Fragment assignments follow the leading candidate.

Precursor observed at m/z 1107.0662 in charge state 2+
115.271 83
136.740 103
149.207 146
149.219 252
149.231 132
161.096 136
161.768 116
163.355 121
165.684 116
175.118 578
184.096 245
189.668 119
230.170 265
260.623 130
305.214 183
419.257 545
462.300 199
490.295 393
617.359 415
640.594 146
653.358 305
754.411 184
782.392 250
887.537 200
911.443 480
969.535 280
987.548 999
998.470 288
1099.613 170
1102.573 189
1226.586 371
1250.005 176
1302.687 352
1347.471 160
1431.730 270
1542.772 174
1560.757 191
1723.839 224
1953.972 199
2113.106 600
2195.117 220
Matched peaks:
- 175.118: y1+
- 305.214: tag ion
- 419.257: b1+
- 462.300: a2+
- 490.295: b2+
- 617.359: y4+
- 653.358: b3+
- 782.392: b4+
- 911.443: b5+
- 969.535: y7-H2O+
- 987.548: y7+
- 998.470: b6+
- 1102.573: y8+
- 1226.586: b8+
- 1302.687: y10+
- 1431.730: y11+
- 1542.772: y12-H2O+
- 1723.839: y13+
Candidate: [TMTpro]-NAYEESLDQLETLK[Succinyl]R
Estimated confidence: 90%
Mods: a TMTpro tag on the N-terminus and succinylation on K14
Elemental formula: C89[13C]7H154N22[15N]2O35
Error: -0.2 ppm
Explained intensity: 61%
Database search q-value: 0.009
Precursor neutral mass: 2212.118 Da

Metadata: The sample originates from Mus musculus. The sample: strain: C57BL/6J; genotype: wild type; mixed in run: ages 6, 15, 24 and 30 months. Digested with trypsin. The mass spectrometer was Orbitrap Fusion Lumos.